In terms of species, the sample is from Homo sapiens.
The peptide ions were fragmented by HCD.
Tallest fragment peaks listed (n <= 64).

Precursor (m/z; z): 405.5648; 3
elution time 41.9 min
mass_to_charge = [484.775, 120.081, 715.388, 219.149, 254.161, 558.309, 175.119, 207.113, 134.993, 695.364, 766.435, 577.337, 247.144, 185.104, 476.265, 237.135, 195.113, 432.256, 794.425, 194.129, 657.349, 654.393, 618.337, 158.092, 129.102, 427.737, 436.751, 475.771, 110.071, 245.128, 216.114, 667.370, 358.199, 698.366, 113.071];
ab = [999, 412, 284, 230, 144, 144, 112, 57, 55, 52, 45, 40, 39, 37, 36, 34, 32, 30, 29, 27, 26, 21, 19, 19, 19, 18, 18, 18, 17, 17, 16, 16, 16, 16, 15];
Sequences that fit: {"VFPRPWSAVR": "99%"}
Molecular formula: C58H87N17O12 | Monoisotopic mass: 1213.6720 Da | Precursor mass error: +0.5 ppm | Intensity explained: 84% | Bonds covered: 6 of 9 | From protein: Acid phosphatase type 7 (ACP7, Q6ZNF0) | Protein's organism: Homo sapiens | Order not fixed by the main ion series: P3-R4, S7-V9
Ions assigned:
| m/z | ion |
|---|---|
| 484.78 | y8++ |
| 120.08 | F immonium |
| 715.39 | y6+ |
| 219.15 | a2+ |
| 254.16 | int(PR) |
| 558.31 | y9++ |
| 175.12 | y1+ |
| 695.36 | int(PRPWSA) |
| 247.14 | b2+ |
| 476.27 | y8-NH3++ |
| 432.26 | y4+ |
| 618.34 | y5+ |
| 158.09 | y1-NH3+ |
| 427.74 | y7-NH3++ |
| 475.77 | y8-H2O++ |
| 245.13 | int(FP) |
| 358.20 | y6++ |
| 698.37 | y6-NH3+ |